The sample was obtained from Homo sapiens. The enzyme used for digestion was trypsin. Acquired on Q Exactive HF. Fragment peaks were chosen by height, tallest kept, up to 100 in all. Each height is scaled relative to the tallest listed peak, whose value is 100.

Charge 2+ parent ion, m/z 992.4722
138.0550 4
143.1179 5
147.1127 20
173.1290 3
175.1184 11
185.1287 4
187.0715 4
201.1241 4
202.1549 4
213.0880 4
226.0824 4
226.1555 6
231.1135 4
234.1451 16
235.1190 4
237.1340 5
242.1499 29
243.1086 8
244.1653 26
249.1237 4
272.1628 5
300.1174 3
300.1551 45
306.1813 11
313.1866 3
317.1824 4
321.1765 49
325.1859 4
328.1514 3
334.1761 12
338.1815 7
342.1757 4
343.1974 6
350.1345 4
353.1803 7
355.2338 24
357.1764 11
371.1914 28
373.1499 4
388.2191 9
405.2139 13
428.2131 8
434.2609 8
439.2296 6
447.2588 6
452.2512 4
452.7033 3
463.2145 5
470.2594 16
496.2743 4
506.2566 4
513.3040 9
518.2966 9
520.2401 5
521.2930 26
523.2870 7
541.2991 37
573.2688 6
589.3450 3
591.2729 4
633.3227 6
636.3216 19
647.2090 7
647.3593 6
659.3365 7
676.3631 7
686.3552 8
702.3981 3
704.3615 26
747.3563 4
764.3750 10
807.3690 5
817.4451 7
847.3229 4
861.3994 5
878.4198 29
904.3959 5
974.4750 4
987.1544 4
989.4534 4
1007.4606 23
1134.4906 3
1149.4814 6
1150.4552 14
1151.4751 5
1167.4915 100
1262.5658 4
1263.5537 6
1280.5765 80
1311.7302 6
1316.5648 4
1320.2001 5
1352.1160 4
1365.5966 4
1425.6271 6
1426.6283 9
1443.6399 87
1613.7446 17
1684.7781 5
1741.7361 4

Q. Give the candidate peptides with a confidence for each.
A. ADLAK[Acetyl]YIC[Carbamidomethyl]ENQDSISSK
Confidence in the match: fairly high

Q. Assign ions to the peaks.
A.
mz,ion
143.12,imm K(ac)
147.11,y1
173.13,int. SI-CO
185.13,int. LA
187.07,b2
201.12,int. SI
234.15,y2
242.15,int. AK[Acetyl]
243.11,int. NQ
272.16,a3
300.16,b3
306.18,int. K[Acetyl]Y-CO
321.18,y3
334.18,int. K[Acetyl]Y
343.20,a4
353.18,b4-H2O
355.23,int. LAK[Acetyl]
371.19,b4
405.21,int. AK[Acetyl]Y
434.26,y4
447.26,int. K[Acetyl]YI
470.26,int. DLAK[Acetyl]
513.30,a5
518.30,int. LAK[Acetyl]Y
521.29,y5
523.29,b5-H2O
541.30,b5
636.32,y6
676.36,a6
686.36,b6-H2O
704.36,b6
747.36,y7-NH3
764.38,y7
807.37,y13++
817.45,b7
861.40,y8-NH3
878.42,y8
989.45,y9-H2O
1007.46,y9
1149.48,y10-H2O
1167.49,y10
1262.57,y11-H2O
1263.55,y11-NH3
1280.58,y11
1425.63,y12-H2O
1426.63,y12-H2O 13C
1443.64,y12
1613.74,y13
1684.78,y14

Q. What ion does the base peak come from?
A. Ion: y10. m/z: 1167.4915. Corresponds to the last 10 residues (CENQDSISSK), charge 1+.

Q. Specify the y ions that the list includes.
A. y1, y2, y3, y4, y5, y6, y7, y8, y9, y10, y11, y12, y13 and y14.